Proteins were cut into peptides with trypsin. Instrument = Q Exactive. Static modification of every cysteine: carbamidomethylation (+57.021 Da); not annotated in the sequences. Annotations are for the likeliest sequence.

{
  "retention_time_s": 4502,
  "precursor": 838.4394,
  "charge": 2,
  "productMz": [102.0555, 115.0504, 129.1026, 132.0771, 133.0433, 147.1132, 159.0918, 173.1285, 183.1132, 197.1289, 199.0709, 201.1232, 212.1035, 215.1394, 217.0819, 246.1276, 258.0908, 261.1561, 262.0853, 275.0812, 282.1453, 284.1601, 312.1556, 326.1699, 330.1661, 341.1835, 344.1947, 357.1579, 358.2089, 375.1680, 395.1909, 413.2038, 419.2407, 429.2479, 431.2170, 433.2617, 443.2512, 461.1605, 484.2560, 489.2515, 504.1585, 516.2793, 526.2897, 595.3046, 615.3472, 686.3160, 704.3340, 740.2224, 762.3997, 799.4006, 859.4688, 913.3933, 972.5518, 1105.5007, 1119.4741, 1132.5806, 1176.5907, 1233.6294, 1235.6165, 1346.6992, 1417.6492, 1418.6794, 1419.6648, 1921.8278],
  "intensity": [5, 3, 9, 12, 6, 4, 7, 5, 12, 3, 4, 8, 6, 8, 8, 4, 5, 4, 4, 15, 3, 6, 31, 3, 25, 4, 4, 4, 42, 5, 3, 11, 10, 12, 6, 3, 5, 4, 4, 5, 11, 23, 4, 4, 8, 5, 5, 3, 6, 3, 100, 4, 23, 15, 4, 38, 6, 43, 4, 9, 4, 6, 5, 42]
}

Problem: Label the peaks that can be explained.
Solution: 147.1132 -> y1 | 261.1561 -> y2 | 358.2089 -> y3 | 429.2479 -> y4 | 516.2793 -> y5 | 615.3472 -> y6 | 859.4688 -> y8 | 972.5518 -> y9 | 1132.5806 -> y10 | 1233.6294 -> y11 | 201.1232 -> b2 | 330.1661 -> b3 | 443.2512 -> b4 | 704.3340 -> b6 | 129.1026 -> y1-H2O | 341.1835 -> y3-NH3 | 183.1132 -> b2-H2O | 312.1556 -> b3-H2O | 526.2897 -> b5-H2O | 686.3160 -> b6-H2O | 799.4006 -> b7-H2O | 173.1285 -> a2 | 197.1289 -> internal LT-H2O | 199.0709 -> internal SE-H2O | 212.1035 -> internal PN | 215.1394 -> internal LT | 217.0819 -> internal SE | 262.0853 -> internal TC | 344.1947 -> internal PFV | 357.1579 -> internal LTC-H2O | 375.1680 -> internal LTC | 431.2170 -> internal SELT | 102.0555 -> imm. E | 133.0433 -> imm. C(cam)

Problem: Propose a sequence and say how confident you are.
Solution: ISELTCLPFVSAPNK [0.99]

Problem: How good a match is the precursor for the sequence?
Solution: Against the calculated m/z of 838.4398, the error is -0.5 ppm.

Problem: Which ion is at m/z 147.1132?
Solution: m/z 147.1132 represents y1, namely the last residue (K), charge 1+.

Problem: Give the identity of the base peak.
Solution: m/z 859.4688 corresponds to y8, i.e. the last 8 residues (PFVSAPNK), charge 1+.